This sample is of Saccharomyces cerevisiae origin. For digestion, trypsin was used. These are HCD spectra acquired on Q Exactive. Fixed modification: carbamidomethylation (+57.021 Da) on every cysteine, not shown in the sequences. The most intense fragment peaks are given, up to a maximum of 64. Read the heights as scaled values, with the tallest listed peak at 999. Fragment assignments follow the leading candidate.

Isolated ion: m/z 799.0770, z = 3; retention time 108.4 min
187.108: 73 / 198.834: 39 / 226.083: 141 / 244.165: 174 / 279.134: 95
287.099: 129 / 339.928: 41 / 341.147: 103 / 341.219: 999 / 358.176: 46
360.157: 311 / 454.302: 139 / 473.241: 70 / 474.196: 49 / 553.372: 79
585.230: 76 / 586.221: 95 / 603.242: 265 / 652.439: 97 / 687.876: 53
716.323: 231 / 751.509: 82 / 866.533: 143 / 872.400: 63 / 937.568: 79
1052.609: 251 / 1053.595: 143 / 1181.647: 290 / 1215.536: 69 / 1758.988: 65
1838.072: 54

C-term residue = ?
It is lysine (K).

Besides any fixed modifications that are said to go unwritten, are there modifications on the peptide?
Yes, the peptide is modified: acetylation on the N-terminus.

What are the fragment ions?
y2 244.165
y3 341.219
y4 454.302
y5 553.372
y6 652.439
y7 751.509
y8 866.533
y9 937.568
y10 1052.609
y11 1181.647
b3 341.147
b5 603.242
b6 716.323
b2-H2O 226.083
b5-H2O 585.230
b5-NH3 586.221
internal GND 287.099
internal PFD 360.157
internal PFDL 473.241
internal NPFD 474.196

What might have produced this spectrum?
(+42.01)-SNPFDLLGNDVEDADVVVLPPK
Estimated probability: 0.99

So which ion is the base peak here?
m/z 341.219: y3, the last 3 residues (PPK), charge 1+.

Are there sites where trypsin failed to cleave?
Zero.